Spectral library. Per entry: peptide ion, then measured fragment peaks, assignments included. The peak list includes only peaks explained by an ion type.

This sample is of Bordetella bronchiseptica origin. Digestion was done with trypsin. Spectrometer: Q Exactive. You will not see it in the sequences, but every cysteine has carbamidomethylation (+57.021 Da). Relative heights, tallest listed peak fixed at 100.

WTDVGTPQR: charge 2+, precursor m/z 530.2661
101.071  20 imm. Q
112.087  25 imm. R-NH3
158.093  26 y1-NH3
159.092  87 imm. W
175.119  100 y1
383.205  15 y3-NH3
400.230  17 y3
558.299  35 y5
657.369  18 y6
772.390  32 y7
873.442  22 y8
Probability correct: 99%

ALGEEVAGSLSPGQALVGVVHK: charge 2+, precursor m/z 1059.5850
101.071  26 imm. Q
102.055  21 imm. E
110.072  90 imm. H
129.102  59 y1-H2O
130.086  19 y1-NH3
147.113  26 y1
157.134  27 a2
159.076  16 internal GE-CO
171.113  21 internal LG
173.128  23 internal SL-CO
183.113  25 internal SL-H2O
185.128  35 b2
186.088  16 internal GQ
187.071  45 internal GE
201.123  33 internal SL
213.160  12 internal LV
229.118  19 internal EV
242.150  23 b3
266.161  16 y2-H2O
283.139  15 internal PGQ
284.172  45 y2
300.156  34 internal LGE
316.113  61 internal GEE
343.198  14 a4
353.179  14 b4-H2O
354.177  15 internal PGQA
371.191  29 b4
383.239  24 y3
415.182  20 internal GEEV
429.199  19 internal LGEE
467.259  15 internal PGQAL
500.234  34 b5
539.331  66 y5
571.308  13 a6
599.306  26 b6
638.401  26 y6
670.334  16 b7
727.364  13 b8
814.392  14 b9
822.507  19 y8
1104.651  100 y11
1191.683  57 y12
1304.766  21 y13
1391.786  18 y14
1448.825  62 y15
1519.861  55 y16
Probability correct: 99%

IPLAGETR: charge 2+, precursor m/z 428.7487
102.055  7 imm. E
112.088  4 imm. R-NH3
157.134  7 internal LA-CO
158.092  10 y1-NH3
175.119  31 y1
183.150  80 a2
185.129  5 internal LA
211.144  35 b2
223.108  5 y4-NH3^2
259.141  8 y2-NH3
276.168  35 y2
282.181  7 internal PLA
372.207  14 y7^2
462.232  24 y4
533.269  100 y5
628.340  4 y6-H2O
646.352  71 y6
743.405  31 y7
Probability correct: 99%

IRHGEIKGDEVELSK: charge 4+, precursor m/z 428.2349
102.055  44 imm. E
110.072  65 imm. H
112.087  8 imm. R-NH3
129.102  100 y1-H2O
130.086  36 y1-NH3
147.113  44 y1
216.134  13 y2-H2O
234.145  44 y2
253.165  14 b2-NH3
270.192  13 b2
347.228  15 y3
458.261  13 y4-H2O
476.275  15 y4
568.296  10 b10^2
576.285  7 b5-NH3
593.318  33 b5
706.397  18 b6
Probability correct: 99%